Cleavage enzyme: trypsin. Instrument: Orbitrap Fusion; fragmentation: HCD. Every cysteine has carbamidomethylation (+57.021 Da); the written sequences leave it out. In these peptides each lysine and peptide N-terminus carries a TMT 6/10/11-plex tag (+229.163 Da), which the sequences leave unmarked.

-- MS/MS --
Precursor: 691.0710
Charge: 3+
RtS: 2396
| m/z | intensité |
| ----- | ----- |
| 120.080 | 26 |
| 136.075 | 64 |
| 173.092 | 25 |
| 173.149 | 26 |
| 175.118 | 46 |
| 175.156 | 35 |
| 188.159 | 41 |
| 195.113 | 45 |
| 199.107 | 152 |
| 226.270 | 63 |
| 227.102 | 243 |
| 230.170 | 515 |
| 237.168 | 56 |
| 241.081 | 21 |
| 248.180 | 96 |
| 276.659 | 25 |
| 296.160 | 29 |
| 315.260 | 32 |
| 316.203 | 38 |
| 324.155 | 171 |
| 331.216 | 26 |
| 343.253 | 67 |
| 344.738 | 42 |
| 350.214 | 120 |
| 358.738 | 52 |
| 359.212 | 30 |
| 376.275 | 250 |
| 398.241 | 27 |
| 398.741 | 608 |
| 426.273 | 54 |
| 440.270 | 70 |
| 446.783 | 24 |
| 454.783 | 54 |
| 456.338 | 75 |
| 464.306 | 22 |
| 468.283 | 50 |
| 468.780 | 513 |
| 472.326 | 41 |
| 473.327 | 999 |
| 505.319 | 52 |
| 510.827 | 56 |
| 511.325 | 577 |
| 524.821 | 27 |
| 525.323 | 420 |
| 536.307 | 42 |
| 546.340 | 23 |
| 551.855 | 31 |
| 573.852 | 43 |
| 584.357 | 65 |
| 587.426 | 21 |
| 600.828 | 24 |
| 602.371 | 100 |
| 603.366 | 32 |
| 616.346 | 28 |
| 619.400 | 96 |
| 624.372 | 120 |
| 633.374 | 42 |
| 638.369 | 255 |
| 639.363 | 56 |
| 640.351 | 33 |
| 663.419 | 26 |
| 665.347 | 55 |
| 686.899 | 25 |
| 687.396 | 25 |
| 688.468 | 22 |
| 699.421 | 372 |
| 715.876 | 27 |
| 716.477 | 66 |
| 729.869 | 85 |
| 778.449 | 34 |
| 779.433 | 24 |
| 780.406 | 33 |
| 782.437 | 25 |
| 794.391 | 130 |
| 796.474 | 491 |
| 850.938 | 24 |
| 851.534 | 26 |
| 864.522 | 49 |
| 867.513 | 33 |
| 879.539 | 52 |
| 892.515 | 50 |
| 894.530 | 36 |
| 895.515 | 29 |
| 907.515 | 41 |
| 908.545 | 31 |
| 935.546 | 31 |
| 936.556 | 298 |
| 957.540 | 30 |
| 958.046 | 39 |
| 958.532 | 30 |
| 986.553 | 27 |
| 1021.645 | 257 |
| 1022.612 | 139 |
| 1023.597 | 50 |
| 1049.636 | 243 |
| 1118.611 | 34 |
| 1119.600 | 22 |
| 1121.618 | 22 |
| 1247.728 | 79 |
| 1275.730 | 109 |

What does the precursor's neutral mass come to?
2070.191 Da. Working: subtract the proton mass 1.00728 from the m/z, then multiply by 3.

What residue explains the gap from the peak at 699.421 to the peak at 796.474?
Here the gap is 97.053, a match for proline (P) with its residue mass of 97.053.

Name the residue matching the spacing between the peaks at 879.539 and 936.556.
Observed difference: 57.017. Matching residue: glycine (G). Residue mass: 57.021.

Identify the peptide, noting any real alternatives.
EKYGIPEPPEPK (near certain)

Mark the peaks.
136.075 = immonium Y, 195.113 = int PP, 199.107 = int PE-CO, 227.102 = int PE, 230.170 = intact tag, 237.168 = y2++, 324.155 = int PEP, 331.216 = a1, 350.214 = y4++, 358.738 = b2++, 359.212 = b1, 376.275 = y1, 398.741 = y5++, 440.270 = b3++, 468.780 = b4++, 473.327 = y2, 525.323 = b5++, 573.852 = b6++, 584.357 = y3-H2O, 602.371 = y3, 638.369 = b7++, 686.899 = b8++, 687.396 = b8++ iso1, 688.468 = a2, 699.421 = y4, 796.474 = y5, 851.534 = a3, 879.539 = b3, 907.515 = y6-H2O, 936.556 = b4, 1021.645 = a5, 1049.636 = b5, 1275.730 = b7